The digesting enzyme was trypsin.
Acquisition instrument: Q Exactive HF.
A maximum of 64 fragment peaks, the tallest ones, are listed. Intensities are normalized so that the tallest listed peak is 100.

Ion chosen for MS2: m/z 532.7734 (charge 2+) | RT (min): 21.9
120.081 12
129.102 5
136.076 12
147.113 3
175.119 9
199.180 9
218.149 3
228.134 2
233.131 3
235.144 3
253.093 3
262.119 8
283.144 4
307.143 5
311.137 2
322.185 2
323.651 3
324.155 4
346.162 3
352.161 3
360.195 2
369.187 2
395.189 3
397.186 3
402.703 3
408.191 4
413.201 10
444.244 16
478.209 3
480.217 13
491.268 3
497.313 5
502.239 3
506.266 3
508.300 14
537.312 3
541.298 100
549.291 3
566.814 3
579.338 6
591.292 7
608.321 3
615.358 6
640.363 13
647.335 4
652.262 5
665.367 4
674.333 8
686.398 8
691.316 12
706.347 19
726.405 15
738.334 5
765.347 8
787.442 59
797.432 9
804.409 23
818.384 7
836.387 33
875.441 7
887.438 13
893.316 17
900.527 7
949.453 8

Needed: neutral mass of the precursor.
1063.532 Da. Working: subtract the proton mass 1.00728 from the m/z, then multiply by 2.

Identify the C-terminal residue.
That is lysine (K).

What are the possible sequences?
GGFYVPPEAK, confident

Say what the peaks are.
120.081 imm. F, 129.102 y1-H2O, 136.076 imm. Y, 147.113 y1, 218.149 y2, 262.119 b3, 324.155 internal PPE, 395.189 internal PPEA, 444.244 y4, 541.298 y5, 640.363 y6

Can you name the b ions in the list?
b3.